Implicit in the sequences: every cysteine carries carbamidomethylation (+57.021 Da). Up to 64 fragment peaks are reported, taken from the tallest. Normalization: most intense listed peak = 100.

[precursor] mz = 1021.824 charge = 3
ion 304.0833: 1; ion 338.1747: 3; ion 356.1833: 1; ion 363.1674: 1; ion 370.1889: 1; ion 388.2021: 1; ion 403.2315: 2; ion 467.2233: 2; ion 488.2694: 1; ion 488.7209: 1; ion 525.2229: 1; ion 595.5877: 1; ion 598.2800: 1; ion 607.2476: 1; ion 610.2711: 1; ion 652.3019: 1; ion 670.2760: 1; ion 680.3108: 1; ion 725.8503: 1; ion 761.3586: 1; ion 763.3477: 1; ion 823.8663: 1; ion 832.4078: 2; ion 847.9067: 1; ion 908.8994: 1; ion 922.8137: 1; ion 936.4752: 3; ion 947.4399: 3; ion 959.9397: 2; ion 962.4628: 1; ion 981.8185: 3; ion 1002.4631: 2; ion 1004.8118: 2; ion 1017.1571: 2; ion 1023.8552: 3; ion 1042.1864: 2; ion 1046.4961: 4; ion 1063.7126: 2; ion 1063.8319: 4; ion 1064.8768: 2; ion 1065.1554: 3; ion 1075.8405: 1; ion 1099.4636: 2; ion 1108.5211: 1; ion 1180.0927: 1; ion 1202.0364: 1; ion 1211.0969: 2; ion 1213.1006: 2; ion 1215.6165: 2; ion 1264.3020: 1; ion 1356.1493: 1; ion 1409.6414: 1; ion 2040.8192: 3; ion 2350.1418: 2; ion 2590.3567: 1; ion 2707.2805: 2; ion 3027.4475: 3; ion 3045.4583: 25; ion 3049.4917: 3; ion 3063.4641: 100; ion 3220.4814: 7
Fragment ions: 403.2315 -> y4 | 832.4078 -> y8 | 947.4399 -> y9 +D | 1046.4961 -> y10 +V | 2350.1418 -> y24 | 1211.0969 -> y25++ +A | 467.2233 -> b4-H2O | 525.2229 -> b5-NH3 | 3063.4641 -> precursor
Possible peptides:
1. QQVEGTAQEAVSAAGAAAQQVVDQATEAGQK with a sodium ion in place of a proton (+21.982 Da); the site is not settled 40%
Measured neutral mass: 3062.450 Da

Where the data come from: The sample is from Homo sapiens. Digest: trypsin. The instrument was timsTOF Pro. These are deconvoluted peaks, so an ion of higher charge, the precursor included, can appear at its 1+ m/z.